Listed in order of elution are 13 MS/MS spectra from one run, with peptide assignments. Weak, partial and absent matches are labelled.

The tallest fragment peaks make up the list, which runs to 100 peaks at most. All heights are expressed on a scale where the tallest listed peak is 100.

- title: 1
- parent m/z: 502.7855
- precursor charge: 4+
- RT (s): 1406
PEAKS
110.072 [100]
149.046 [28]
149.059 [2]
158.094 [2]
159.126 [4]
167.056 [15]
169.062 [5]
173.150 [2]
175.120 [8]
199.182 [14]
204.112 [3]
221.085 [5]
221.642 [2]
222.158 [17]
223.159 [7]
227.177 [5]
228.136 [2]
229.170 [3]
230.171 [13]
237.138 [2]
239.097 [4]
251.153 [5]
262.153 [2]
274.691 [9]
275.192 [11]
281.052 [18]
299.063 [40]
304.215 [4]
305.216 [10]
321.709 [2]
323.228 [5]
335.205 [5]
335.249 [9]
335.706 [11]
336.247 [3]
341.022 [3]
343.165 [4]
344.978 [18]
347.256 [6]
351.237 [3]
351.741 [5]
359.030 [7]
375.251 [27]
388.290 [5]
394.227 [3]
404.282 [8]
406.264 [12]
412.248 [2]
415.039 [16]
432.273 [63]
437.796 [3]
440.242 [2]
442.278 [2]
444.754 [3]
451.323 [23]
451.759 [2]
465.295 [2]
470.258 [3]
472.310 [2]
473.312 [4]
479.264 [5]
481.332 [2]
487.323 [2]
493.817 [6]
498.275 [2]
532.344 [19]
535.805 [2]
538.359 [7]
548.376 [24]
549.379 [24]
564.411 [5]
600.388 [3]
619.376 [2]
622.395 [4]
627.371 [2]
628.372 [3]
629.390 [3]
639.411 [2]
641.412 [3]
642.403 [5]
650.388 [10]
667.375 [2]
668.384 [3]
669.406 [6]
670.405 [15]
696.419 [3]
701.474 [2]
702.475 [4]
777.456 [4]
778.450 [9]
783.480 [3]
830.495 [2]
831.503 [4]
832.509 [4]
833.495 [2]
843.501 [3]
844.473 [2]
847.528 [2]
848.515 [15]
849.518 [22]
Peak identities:
* 110.072 = immonium H
* 305.216 = whole tag
* 394.227 = b4(2+)
* 406.264 = b1
* 444.754 = b5(2+)
* 451.323 = y1
* 451.759 = y6-H2O(2+)
* 479.264 = b6-H2O(2+)
* 498.275 = precursor-H2O(4+)
* 535.805 = b7-H2O(2+)
* 538.359 = y2
* 622.395 = a3
* 639.411 = y3
* 650.388 = b3
* 696.419 = y4
Peptide call: [TMTpro]-TPFHTSLHSGTSK[TMTpro] 99%
Protein match: Dematin (Dmtn, Q9WV69)
Taxon: Mus musculus
Residues whose order the peaks leave open: P2-F3, S6-S9

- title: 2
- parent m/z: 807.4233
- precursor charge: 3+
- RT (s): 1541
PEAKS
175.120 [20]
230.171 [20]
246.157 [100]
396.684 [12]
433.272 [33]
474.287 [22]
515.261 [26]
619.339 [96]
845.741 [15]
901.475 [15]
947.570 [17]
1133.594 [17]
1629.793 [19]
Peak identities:
* 175.120 = y1
* 246.157 = y2
* 433.272 = b1
* 474.287 = y6(2+)
* 515.261 = y5
* 619.339 = b3
* 901.475 = y14(2+)
* 947.570 = y6
Peptide call: [TMTpro]-QADPSPNC[Carbamidomethyl]LADK[TMTpro]PGDAR 90%
Protein match: Potassium voltage-gated channel subfamily B member 2 (Kcnb2, A6H8H5)
Taxon: Mus musculus
Residues whose order the peaks leave open: A2-D3, P4-D11, P13-D15

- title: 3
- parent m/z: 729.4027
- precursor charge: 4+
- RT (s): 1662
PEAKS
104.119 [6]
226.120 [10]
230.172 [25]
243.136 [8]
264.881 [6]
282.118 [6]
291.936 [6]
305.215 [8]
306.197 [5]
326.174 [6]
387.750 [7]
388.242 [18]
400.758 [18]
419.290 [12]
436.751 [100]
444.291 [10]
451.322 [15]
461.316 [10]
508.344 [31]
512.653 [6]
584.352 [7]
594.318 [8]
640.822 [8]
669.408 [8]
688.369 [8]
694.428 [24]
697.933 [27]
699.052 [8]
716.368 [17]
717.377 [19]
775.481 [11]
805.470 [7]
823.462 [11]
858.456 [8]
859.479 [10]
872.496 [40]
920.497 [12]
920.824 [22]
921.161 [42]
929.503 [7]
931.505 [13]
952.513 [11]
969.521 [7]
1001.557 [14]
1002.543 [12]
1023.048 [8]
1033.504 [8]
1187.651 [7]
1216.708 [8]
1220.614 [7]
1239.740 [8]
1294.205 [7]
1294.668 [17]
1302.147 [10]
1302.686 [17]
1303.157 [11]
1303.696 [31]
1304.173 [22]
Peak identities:
* 305.215 = whole tag
* 451.322 = y1
* 461.316 = b1
* 508.344 = y2
* 669.408 = b3-NH3
* 694.428 = y3
* 805.470 = y4-H2O
* 823.462 = y4
* 920.497 = y10-H2O(2+)
* 929.503 = y10(2+)
* 952.513 = y5
Peptide call: [TMTpro]-RPQANSVESEQK[TMTpro]EEWGK[TMTpro] 90%
Protein match: Serine/threonine-protein kinase MARK1 (Mark1, Q8VHJ5)
Taxon: Mus musculus
Residues whose order the peaks leave open: P2-V7, E8-K12

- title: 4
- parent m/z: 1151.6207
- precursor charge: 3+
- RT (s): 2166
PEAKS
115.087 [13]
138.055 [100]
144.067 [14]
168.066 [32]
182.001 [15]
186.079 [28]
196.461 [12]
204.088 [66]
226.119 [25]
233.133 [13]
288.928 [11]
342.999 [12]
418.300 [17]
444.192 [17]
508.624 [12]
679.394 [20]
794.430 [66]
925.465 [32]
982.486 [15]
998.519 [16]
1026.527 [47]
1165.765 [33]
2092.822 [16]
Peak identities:
* 444.192 = internal PQMS
* 679.394 = b4
* 794.430 = b5
* 925.465 = b6
* 998.519 = a7
* 1026.527 = b7
* 1165.765 = y5
Peptide call: [TMTpro]-SSSLDMTPYSTPQMSPATTPANK[TMTpro]K[TMTpro] 60%

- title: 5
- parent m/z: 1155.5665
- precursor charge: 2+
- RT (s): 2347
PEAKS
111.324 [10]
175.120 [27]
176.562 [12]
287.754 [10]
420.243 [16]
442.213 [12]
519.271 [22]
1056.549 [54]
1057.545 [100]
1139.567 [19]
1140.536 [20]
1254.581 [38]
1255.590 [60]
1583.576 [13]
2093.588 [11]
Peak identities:
* 175.120 = y1
* 420.243 = b1
* 519.271 = y4
* 1056.549 = y9
* 1139.567 = b7
* 1254.581 = b8
Peptide call: [TMTpro]-DRGPMYDDPTLPEGWTR 90%
Protein match: Methyl-CpG-binding protein 2 (Mecp2, Q9Z2D6)
Taxon: Mus musculus
Residues whose order the peaks leave open: R2-D7, P9-E13, G14-T16

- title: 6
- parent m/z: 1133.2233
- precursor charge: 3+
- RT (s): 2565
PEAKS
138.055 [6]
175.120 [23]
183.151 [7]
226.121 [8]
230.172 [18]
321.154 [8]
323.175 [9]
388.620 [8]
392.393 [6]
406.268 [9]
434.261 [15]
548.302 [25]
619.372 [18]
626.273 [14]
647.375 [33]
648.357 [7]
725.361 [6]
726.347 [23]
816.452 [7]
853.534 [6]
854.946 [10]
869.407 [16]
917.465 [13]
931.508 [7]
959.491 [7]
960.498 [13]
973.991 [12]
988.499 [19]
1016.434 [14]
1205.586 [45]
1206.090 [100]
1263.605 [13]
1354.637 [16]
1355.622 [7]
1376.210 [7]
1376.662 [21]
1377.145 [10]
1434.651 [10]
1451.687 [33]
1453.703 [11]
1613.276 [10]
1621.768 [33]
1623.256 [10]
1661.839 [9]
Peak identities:
* 175.120 = y1
* 226.121 = internal PQ
* 321.154 = y2-NH3
* 323.175 = internal PPQ
* 406.268 = a1
* 434.261 = b1
* 548.302 = b2
* 619.372 = a3
* 626.273 = y4
* 647.375 = b3
* 726.347 = y11(2+)
* 917.465 = b14(2+)
* 960.498 = a6
* 973.991 = b15(2+)
* 988.499 = b6
* 1016.434 = y7
* 1205.586 = y20(2+)
* 1206.090 = y20(2+) 13C
* 1354.637 = y10
* 1434.651 = y11-NH3
* 1451.687 = y11
* 1661.839 = y13
Peptide call: [TMTpro]-ENVPEDSRPSTGYPLPPQIFNEC[Carbamidomethyl]QYR 90%
Protein match: Adapter Sh3bgrl (Sh3bgrl, Q9JJU8)
Taxon: Mus musculus
Residues whose order the peaks leave open: P4-D6, S7-Y13, P17-I19, F20-E22, C23-Y25

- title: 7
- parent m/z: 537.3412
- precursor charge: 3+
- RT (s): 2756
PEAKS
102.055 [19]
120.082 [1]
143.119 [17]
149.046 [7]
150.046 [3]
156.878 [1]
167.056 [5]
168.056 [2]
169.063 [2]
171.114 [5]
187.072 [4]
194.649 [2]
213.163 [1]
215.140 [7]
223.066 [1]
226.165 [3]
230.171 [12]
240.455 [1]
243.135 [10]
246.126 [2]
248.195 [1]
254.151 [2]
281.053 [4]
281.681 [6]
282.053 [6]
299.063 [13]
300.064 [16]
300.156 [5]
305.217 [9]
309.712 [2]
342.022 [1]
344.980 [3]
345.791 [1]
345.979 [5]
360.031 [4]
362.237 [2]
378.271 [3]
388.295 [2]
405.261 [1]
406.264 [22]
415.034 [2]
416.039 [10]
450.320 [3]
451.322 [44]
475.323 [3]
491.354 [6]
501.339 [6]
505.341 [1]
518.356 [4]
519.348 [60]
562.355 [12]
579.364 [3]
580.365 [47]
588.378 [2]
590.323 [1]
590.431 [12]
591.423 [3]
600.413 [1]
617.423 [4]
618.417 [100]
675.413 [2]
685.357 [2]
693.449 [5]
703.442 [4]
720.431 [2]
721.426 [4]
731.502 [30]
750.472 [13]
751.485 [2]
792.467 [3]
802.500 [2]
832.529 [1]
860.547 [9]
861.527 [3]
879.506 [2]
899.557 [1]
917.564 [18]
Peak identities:
* 102.055 = immonium E
* 143.119 = internal GL-CO
* 169.063 = internal EG-H2O
* 171.114 = internal GL
* 187.072 = internal EG
* 213.163 = internal LV
* 215.140 = internal LE-CO
* 226.165 = y1(2+)
* 243.135 = internal LE
* 281.681 = y2-H2O(2+)
* 300.156 = internal LEG
* 305.217 = whole tag
* 378.271 = a1
* 406.264 = b1
* 451.322 = y1
* 491.354 = a2
* 501.339 = b2-H2O
* 519.348 = b2
* 562.355 = y2-H2O
* 580.365 = y2
* 600.413 = b3-H2O
* 618.417 = b3
* 693.449 = y3
* 731.502 = b4
* 750.472 = y4
* 860.547 = b5
* 899.557 = b6-H2O
* 917.564 = b6
Peptide call: [TMTpro]-TLVLEGLEK[TMTpro] 99%
Protein match: von Willebrand factor A domain-containing protein 8 (Vwa8, Q8CC88)
Taxon: Mus musculus
Residues whose order the peaks leave open: none

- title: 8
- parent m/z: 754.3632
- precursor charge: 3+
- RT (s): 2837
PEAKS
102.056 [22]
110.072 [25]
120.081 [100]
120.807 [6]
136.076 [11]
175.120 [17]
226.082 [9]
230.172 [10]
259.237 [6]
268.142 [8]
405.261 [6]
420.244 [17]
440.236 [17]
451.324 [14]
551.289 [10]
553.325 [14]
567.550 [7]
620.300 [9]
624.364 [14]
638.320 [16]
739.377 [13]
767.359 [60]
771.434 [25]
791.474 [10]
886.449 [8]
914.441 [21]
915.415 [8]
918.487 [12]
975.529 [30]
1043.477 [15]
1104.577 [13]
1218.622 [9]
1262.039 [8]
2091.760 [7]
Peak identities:
* 102.056 = immonium E
* 110.072 = immonium H
* 120.081 = immonium F
* 175.120 = y1
* 420.244 = b1
* 440.236 = y3
* 551.289 = b2
* 553.325 = y4
* 620.300 = b3-H2O
* 624.364 = y5
* 638.320 = b3
* 767.359 = b4
* 771.434 = y6
* 914.441 = b5
* 918.487 = y7
* 975.529 = y8
* 1043.477 = b6
* 1104.577 = y9
* 1218.622 = y10
Peptide call: [TMTpro]-DMSEFENEGFFALHQR 99%
Protein match: Protein kinase C theta type (Prkcq, Q02111)
Taxon: Mus musculus
Residues whose order the peaks leave open: H14-Q15

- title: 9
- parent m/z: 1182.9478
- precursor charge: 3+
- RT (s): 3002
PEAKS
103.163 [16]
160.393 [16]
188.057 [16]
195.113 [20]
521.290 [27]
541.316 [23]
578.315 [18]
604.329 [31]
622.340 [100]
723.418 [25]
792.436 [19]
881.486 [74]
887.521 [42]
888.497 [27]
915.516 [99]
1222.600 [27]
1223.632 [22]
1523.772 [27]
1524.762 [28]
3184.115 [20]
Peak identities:
* 195.113 = internal PP
* 521.290 = b2
* 604.329 = b3-H2O
* 622.340 = b3
* 723.418 = y7
* 881.486 = y9
* 887.521 = a6
* 915.516 = b6
Peptide call: [TMTpro]-SETPPVPPPPPYLANYPGFPENGTPGPPISR 60%

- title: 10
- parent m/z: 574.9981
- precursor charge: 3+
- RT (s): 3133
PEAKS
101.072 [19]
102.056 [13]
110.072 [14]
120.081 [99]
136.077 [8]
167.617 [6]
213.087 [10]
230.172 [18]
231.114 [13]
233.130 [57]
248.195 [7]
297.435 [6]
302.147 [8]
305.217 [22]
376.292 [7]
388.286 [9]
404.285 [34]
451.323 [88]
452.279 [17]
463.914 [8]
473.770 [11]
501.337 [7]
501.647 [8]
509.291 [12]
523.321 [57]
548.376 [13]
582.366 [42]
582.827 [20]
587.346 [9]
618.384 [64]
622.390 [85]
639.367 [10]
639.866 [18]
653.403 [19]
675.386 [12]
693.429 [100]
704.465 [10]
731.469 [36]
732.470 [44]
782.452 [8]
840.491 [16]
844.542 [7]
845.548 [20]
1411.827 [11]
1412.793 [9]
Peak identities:
* 102.056 = immonium E
* 120.081 = immonium F
* 305.217 = whole tag
* 451.323 = y1
* 452.279 = b1
* 523.321 = b2
* 582.366 = y2
* 622.390 = b3
* 653.403 = y3
* 693.429 = b4
* 782.452 = y4
* 840.491 = b5
Peptide call: [TMTpro]-FAVAFTEAMK[TMTpro] 99%
Protein match: Glycosyltransferase 1 domain-containing protein 1 (Glt1d1, A4FUP9)
Taxon: Mus musculus
Residues whose order the peaks leave open: none

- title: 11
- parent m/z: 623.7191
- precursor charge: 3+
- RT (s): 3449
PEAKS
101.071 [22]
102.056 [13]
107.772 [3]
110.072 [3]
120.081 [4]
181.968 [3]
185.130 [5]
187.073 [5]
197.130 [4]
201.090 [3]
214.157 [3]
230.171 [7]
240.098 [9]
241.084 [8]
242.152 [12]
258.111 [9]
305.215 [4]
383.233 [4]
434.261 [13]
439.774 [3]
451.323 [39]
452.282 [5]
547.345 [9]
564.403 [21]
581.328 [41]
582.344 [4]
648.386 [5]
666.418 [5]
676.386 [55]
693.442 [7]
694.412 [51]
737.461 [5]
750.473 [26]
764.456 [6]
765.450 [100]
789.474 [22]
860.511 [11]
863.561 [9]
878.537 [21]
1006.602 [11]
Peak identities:
* 101.071 = immonium Q
* 102.056 = immonium E
* 120.081 = immonium F
* 185.130 = internal LA
* 187.073 = internal GE
* 214.157 = internal LQ-CO
* 242.152 = internal LQ
* 305.215 = whole tag
* 451.323 = y1
* 452.282 = b1
* 564.403 = y2
* 581.328 = b2
* 666.418 = a3
* 693.442 = y3
* 694.412 = b3
* 750.473 = y4
* 765.450 = b4
* 860.511 = b5-H2O
* 863.561 = y5
* 878.537 = b5
* 1006.602 = b6
Peptide call: [TMTpro]-FELALQLGELK[TMTpro] 99%
Protein match: Coatomer subunit beta' (Copb2, O55029)
Taxon: Mus musculus
Residues whose order the peaks leave open: none

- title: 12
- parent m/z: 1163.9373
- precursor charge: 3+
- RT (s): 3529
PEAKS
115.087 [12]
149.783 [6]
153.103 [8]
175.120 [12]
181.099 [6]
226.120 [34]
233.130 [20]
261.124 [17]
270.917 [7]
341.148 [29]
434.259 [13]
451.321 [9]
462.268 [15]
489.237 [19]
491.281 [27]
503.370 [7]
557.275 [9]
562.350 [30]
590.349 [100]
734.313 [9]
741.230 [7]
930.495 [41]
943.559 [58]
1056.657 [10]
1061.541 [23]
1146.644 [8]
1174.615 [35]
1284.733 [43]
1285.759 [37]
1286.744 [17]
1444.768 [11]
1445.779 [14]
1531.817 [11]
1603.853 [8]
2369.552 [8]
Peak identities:
* 175.120 = y1
* 226.120 = internal PQ
* 233.130 = internal PY-CO
* 261.124 = internal PY
* 341.148 = internal PGAD
* 434.259 = b1
* 462.268 = y4
* 489.237 = internal PYLD
* 491.281 = b2
* 562.350 = a3
* 590.349 = b3
* 930.495 = b7
* 943.559 = y9
* 1056.657 = y10
* 1061.541 = b8
* 1174.615 = b9
* 1284.733 = y12
* 1444.768 = y13
* 1445.779 = y13 13C
* 1531.817 = y14
Peptide call: [TMTpro]-EGVPGADMLPQPYLDASC[Carbamidomethyl]PMLPTALVSLSR 90%
Protein match: Probable E3 ubiquitin-protein ligase IRF2BPL (Irf2bpl, Q8K3X4)
Taxon: Mus musculus
Residues whose order the peaks leave open: P4-D7, P10-A16, P19-M20, P22-V26, S27-S29

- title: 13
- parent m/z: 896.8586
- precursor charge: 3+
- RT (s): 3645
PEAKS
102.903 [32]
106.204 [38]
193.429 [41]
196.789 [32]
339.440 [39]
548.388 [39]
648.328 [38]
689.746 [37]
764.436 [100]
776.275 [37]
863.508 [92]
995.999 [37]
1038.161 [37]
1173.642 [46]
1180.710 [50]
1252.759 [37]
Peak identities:
* 764.436 = b5
* 863.508 = b6
* 1173.642 = b10-H2O
* 1180.710 = y12
Peptide call: [TMTpro]-GMLTGVIAGSVFASPPVGSILAAIR 60%

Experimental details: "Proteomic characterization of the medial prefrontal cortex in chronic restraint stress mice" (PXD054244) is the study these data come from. Sample species: Mus musculus. Medial prefrontal cortex lysed in SDS buffer with protease inhibitors, reduced with DTT, alkylated with iodoacetamide, acetone precipitated, digested, TMT labelled; LC-MS/MS on Orbitrap Fusion Lumos. The peptides come from proteins digested with trypsin. For these measurements the instrument was Orbitrap Fusion Lumos.